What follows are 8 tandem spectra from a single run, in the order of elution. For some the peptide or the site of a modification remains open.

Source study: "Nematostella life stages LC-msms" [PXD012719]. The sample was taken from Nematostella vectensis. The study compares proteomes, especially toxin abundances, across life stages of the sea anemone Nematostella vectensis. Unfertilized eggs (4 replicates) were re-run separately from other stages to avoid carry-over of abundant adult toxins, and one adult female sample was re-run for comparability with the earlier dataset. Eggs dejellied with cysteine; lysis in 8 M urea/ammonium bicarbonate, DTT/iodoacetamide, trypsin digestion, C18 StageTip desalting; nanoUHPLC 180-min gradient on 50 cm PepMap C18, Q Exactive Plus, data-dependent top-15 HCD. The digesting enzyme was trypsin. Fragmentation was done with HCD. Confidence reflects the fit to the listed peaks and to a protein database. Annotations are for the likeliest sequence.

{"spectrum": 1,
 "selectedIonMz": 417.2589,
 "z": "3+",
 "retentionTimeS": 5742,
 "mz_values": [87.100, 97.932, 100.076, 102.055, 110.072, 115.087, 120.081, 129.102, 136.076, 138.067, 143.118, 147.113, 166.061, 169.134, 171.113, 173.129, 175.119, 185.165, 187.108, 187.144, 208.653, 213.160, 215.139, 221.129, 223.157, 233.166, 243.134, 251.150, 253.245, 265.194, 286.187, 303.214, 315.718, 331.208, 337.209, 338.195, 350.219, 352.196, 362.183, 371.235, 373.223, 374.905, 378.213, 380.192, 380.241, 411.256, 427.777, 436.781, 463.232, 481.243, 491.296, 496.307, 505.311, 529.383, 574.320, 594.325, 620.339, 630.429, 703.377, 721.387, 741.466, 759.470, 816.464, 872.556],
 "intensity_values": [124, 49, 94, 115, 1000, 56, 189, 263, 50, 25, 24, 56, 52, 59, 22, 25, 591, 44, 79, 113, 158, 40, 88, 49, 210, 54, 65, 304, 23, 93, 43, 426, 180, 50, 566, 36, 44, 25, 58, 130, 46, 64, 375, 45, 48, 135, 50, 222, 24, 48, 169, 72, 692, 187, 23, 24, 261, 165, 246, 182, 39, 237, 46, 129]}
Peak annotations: 175.119: y1 +R | 303.214: y2 +K | 208.653: y3(2+) +L | 529.383: y4 +L | 265.194: y4(2+) | 630.429: y5 +T | 315.718: y5(2+) | 759.470: y6 +E | 380.241: y6(2+) | 872.556: y7 +L | 436.781: y7(2+) | 505.311: y8(2+) +H | 337.209: y8(3+) | 374.905: y9(3+) +I | 378.213: b3 +(+27.99)-VIH | 491.296: b4 +L | 620.339: b5 +E | 721.387: b6 +T | 286.187: y2-NH3 | 741.466: y6-H2O | 371.235: y6-H2O(2+) | 427.777: y7-H2O(2+) | 496.307: y8-H2O(2+) | 703.377: b6-H2O | 352.196: b6-H2O(2+) | 816.464: b7-H2O | 100.076: a1 | 213.160: a2 | 350.219: a3 | 411.256: precursor-H2O(3+) | 187.144: internal-TL-CO | 215.139: internal-TL | 223.157: internal-IH-CO | 243.134: internal-LE | 251.150: internal-IH | 362.183: internal-HLE-H2O | 380.192: internal-HLE | 481.243: internal-HLET | 102.055: imm E | 110.072: imm H
Suggested sequence: (+27.99)-VIHLETLLKR (90%)

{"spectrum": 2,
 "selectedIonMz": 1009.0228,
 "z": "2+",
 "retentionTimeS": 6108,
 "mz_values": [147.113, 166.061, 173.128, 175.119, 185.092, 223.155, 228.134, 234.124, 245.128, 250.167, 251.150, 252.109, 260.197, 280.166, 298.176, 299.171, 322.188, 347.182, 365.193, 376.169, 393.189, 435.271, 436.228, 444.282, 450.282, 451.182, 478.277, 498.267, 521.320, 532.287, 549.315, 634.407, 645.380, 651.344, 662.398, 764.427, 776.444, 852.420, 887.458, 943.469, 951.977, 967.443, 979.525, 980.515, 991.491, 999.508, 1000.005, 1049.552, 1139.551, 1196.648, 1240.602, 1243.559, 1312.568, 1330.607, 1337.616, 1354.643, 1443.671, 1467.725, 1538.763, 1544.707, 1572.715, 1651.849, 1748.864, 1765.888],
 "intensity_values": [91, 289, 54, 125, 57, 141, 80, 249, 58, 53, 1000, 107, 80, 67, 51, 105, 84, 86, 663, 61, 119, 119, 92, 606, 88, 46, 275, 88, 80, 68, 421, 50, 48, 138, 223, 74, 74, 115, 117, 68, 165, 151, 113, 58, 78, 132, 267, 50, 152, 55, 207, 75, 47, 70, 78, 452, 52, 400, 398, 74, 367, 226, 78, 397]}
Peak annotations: 175.119: y1 +R | 322.188: y2 +F | 435.271: y3 +L | 651.344: y5 +SE | 764.427: y6 +L | 979.525: y8 +SQ | 1139.551: y9 +C(+57.02) | 1240.602: y10 +T | 1354.643: y11 +N | 1467.725: y12 +L | 1538.763: y13 +A | 1651.849: y14 +L | 1765.888: y15 +N | 951.977: y16(2+) +H | 251.150: b2 +IH | 365.193: b3 +N | 478.277: b4 +L | 549.315: b5 +A | 662.398: b6 +L | 776.444: b7 +N | 1337.616: y11-NH3 | 1748.864: y15-NH3 | 943.469: y16-NH3(2+) | 347.182: b3-H2O | 532.287: b5-NH3 | 223.155: a2 | 450.282: a4 | 521.320: a5 | 634.407: a6 | 999.508: precursor-H2O(2+) | 1000.005: precursor-NH3(2+) | 228.134: internal-NL | 252.109: internal-HN | 299.171: internal-NLA | 436.228: internal-HNLA
Suggested sequence: IHNLALNTC(+57.02)SQLSELFR at M+1 (99%)

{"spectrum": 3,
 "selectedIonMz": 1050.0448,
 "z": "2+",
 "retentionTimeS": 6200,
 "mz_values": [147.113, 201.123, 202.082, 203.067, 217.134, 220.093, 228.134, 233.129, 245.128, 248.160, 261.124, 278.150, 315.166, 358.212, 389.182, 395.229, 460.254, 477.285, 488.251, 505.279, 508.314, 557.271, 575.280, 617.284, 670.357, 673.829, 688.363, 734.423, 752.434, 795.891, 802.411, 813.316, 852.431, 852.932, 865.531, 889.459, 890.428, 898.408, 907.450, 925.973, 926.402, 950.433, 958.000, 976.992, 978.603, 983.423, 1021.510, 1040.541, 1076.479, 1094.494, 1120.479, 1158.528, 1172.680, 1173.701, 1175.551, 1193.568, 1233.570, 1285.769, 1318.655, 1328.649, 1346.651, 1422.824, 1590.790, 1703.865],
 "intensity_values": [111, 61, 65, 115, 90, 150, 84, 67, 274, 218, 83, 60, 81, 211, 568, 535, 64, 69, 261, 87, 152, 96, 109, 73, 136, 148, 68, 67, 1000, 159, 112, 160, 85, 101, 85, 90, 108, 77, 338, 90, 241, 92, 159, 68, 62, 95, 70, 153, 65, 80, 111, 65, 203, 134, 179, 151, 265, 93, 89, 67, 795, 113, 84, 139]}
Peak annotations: 147.113: y1 +K | 248.160: y2 +T | 395.229: y3 +F | 508.314: y4 +I | 752.434: y6 +PF | 978.603: y8 +LI | 1172.680: y10 +GH | 1285.769: y11 +L | 1422.824: y12 +H | 813.316: b8 | 926.402: b9 +L | 983.423: b10 +G | 1120.479: b11 +H | 1233.570: b12 +L | 617.284: b12(2+) | 1346.651: b13 +I | 673.829: b13(2+) | 795.891: b15(2+) +PF | 1703.865: b16 +I | 852.431: b16(2+) | 925.973: b17(2+) +F | 734.423: y6-H2O | 1328.649: b13-H2O | 898.408: a9 | 1318.655: a13 | 1040.541: precursor-H2O(2+) | 217.134: internal-PF-CO | 245.128: internal-PF | 358.212: internal-IPF | 505.279: internal-PFIF | 852.932: b16(2+) 13C
Suggested sequence: GPSSESMHLGHLIPFIFTK at M+1 (99%)

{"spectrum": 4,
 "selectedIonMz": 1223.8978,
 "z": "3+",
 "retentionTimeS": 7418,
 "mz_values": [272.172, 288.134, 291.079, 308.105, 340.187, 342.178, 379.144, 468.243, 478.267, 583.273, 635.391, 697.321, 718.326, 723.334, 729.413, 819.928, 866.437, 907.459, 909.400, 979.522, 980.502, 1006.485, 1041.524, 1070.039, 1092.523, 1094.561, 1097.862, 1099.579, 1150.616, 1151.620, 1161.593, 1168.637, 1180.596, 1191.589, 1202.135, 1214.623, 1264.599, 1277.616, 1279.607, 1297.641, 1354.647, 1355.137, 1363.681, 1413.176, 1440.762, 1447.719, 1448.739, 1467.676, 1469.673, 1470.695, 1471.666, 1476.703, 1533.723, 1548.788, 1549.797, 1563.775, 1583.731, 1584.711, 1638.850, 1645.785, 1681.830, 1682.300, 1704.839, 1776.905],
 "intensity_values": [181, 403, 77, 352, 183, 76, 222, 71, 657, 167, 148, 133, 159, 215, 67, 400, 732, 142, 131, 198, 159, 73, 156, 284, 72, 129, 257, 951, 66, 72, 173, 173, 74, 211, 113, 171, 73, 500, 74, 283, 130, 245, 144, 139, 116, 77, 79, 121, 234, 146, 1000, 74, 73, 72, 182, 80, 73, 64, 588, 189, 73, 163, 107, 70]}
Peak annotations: 478.267: y4 | 866.437: y7 +PYQ | 979.522: y8 +I | 1094.561: y9 +D | 1440.762: y12 +AFK | 1638.850: y14 +PT | 819.928: y14(2+) | 1041.524: y18(2+) | 1070.039: y19(2+) +G | 1191.589: y21(2+) +GW | 1297.641: y23(2+) +PD | 1354.647: y24(2+) +N | 1645.785: y29(2+) | 308.105: b2 +FC(+57.02) | 379.144: b3 +A | 718.326: b6 +PEI | 1467.676: y26-NH3(2+) | 340.187: internal-PEI | 468.243: internal-PEIQ | 583.273: internal-PEIQD | 697.321: internal-PEIQDN | 1355.137: y24(2+) 13C
Suggested sequence: FC(+57.02)APEIQDNPDGWGPC(+57.02)SVPTAFKDIPYQPFSK at M+1 (85%)

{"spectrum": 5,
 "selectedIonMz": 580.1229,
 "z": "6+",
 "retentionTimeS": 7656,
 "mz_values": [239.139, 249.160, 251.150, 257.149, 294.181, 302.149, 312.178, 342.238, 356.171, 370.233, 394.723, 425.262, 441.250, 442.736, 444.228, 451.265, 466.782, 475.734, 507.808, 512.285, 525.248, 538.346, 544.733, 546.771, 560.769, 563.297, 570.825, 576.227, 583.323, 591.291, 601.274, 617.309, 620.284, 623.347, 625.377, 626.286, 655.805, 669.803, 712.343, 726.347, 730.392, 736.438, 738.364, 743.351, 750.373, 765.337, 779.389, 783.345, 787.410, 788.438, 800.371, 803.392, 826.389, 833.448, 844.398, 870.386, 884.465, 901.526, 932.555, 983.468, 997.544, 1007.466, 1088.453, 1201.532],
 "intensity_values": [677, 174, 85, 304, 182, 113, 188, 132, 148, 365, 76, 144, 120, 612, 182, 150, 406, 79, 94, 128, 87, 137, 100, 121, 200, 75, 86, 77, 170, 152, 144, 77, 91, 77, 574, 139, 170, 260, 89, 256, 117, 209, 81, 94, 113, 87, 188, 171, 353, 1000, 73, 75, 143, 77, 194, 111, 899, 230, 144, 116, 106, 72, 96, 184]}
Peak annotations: 294.181: y2 +FK | 441.250: y3 +F | 512.285: y4 +A | 583.323: y5 +A | 730.392: y6 +F | 787.410: y7 +G | 884.465: y8 +P | 442.736: y8(2+) | 997.544: y9 +L | 743.351: b6-H2O | 844.398: b7-H2O | 1007.466: b8-H2O | 302.149: internal-PGF | 356.171: internal-FAH | 591.291: internal-PGFAAF
Suggested sequence: ELFAHYTYLSMAAHFGRDDIHLPGFAAFFK at M+3 (90%)

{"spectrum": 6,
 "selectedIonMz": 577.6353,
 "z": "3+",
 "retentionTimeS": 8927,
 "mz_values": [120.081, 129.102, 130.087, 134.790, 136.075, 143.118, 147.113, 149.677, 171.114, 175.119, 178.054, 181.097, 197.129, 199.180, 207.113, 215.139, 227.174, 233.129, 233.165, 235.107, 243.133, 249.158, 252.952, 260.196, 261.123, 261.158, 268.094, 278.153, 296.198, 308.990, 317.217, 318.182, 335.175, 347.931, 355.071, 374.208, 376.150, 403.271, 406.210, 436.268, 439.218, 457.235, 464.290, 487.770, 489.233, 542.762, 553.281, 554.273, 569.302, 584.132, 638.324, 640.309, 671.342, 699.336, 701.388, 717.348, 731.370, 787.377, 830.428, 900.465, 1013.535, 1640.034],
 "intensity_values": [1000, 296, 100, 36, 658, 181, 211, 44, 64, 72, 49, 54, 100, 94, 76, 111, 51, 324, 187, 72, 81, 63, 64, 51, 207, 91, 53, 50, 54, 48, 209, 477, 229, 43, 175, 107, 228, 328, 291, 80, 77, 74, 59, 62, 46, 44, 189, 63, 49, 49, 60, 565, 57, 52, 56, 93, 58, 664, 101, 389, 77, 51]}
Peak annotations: 147.113: y1 +K | 278.153: y2 +M | 335.175: y3 +G | 406.210: y4 +A | 553.281: y5 +F | 640.309: y6 +S | 787.377: y7 +F | 900.465: y8 +L | 1013.535: y9 +L | 243.133: b2 +EL | 457.235: b4 +VD | 554.273: b5 +P | 717.348: b6 +Y | 830.428: b7 +L | 129.102: y1-H2O | 130.087: y1-NH3 | 261.123: y2-NH3 | 439.218: b4-H2O | 699.336: b6-H2O | 215.139: a2 | 199.180: internal-LL-CO | 207.113: internal-FS-CO | 227.174: internal-LL | 233.165: internal-LF-CO | 235.107: internal-FS | 261.158: internal-LF | 374.208: internal-PYL | 376.150: internal-DPY | 489.233: internal-DPYL | 120.081: imm F | 136.075: imm Y
Suggested sequence: ELVDPYLLFSFAGMK at M+1 (99%)

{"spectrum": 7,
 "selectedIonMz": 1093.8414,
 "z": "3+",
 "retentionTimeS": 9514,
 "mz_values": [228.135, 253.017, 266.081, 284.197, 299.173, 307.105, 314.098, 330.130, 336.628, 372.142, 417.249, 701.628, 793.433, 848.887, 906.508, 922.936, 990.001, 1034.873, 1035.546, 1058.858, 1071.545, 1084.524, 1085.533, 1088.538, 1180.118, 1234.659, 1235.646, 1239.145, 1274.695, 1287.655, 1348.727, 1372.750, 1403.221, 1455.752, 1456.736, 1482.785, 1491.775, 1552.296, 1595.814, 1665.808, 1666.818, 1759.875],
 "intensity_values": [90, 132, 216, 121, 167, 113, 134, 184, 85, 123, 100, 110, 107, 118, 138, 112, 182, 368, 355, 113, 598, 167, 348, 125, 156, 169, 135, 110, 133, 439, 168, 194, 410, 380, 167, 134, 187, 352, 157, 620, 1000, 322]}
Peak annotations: 906.508: y8 | 1035.546: y9 +E | 1595.814: y14 | 330.130: b3 +DVD
Suggested sequence: DVDSEC(+57.02)SQDTVVALYDFVAQEAGELNFKK at M+2 (35%) or DVDSEC(+57.02)SQ(+0.98)DTVVALYDFVAQEAGELNFKK at M+1 (20%) or DVDSEC(+57.02)SQDTVVALYDFVAQ(+0.98)EAGELNFKK at M+1 (5%)
The extra dalton could be deamidation or an isotope peak.

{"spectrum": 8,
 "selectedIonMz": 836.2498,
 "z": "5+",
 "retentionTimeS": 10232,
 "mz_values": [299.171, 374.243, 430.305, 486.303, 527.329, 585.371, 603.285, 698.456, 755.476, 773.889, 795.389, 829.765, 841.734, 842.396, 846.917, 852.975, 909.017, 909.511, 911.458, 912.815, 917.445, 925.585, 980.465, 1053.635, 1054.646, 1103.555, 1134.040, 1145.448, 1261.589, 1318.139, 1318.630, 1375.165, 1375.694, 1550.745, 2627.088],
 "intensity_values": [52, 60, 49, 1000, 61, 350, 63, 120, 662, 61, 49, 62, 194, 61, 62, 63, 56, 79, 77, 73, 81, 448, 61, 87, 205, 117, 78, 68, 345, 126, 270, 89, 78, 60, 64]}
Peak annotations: 486.303: y4 | 585.371: y5 +V | 698.456: y6 +L | 755.476: y7 +G | 925.585: y9 +GL | 1053.635: y10 +Q | 527.329: y10(2+) | 846.917: b15(2+) | 1261.589: b23(2+) | 1318.139: b24(2+) +L | 603.285: b11-NH3(2+) | 299.171: internal-IQG | 374.243: internal-LLF | 1054.646: y10 13C | 1318.630: b24(2+) 13C
Suggested sequence: YSILKPDC(+57.02)GTSVLEEKPDTMAEGLLLFIQGLGLVPTLR at M+3 (60%)